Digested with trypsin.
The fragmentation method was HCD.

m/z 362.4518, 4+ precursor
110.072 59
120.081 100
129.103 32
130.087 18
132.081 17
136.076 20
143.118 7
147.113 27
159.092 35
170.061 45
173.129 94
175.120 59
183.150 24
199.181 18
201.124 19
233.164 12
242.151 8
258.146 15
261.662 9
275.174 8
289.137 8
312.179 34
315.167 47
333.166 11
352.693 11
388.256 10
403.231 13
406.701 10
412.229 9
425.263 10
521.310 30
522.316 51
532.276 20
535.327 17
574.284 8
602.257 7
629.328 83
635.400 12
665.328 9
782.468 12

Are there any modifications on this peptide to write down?
The answer is no.

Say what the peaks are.
immonium F 120.081 | y1 175.120 | immonium H 110.072 | y4 522.316 | y2 312.179 | a2 183.150 | y6 782.468 | y5 635.400 | b6²⁺ 333.166 | b7²⁺ 406.701 | y3 425.263 | b6 665.328 | y4²⁺ 261.662

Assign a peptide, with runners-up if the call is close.
PITTDHFLPIHR
Chance of being right: 99%